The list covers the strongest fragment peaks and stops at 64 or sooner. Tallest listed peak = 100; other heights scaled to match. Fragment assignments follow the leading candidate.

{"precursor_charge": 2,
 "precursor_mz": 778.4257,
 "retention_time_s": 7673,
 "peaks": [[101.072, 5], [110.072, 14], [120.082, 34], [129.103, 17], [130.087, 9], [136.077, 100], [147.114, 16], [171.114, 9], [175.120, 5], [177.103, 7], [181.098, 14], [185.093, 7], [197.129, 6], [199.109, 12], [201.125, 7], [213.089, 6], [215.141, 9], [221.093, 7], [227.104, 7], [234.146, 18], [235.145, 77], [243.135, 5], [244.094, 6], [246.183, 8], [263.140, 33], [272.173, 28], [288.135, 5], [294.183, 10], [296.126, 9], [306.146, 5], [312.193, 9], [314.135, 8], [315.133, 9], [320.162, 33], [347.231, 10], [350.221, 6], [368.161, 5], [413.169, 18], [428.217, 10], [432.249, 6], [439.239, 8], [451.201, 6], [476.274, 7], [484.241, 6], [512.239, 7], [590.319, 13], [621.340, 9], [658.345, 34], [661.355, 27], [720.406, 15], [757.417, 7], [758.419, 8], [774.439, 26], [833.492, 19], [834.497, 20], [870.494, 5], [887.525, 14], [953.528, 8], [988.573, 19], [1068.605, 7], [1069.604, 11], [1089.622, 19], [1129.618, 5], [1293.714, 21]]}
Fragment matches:
F immonium 120.08
y1-18 129.10
y1-17 130.09
Y immonium 136.08
y1 147.11
internal TL-18 197.13
internal IS 201.13
internal TL 215.14
internal YG 221.09
y2 234.15
a2 235.15
internal EI 243.14
internal NE 244.09
b2 263.14
internal GFT-18 288.14
internal GFT 306.15
internal ANE 315.13
b3 320.16
y3 347.23
internal YGF 368.16
internal LANE 428.22
y4 476.27
y5 590.32
y6 661.36
y7-17 757.42
y7 774.44
y8-17 870.49
y8 887.53
y9 988.57
y10 1089.62
y12 1293.71
Plausible peptides: {"VYGFTTLLANEISK": 0.99}
Precursor mass error: +4.8 ppm
Share of listed intensity explained: 62%
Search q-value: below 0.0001
Protein's organism: Candida albicans
Measured neutral mass: 1554.837 Da
Stretches of unproven order: V1-Y2

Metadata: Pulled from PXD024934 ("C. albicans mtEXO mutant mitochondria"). Sample species: Candida albicans. Recorded for this sample: material: isolated mitochondria; extract: FASP trypsin digest. Digestion: trypsin. The measurements used LTQ Orbitrap Elite as the mass spectrometer and HCD for fragmentation.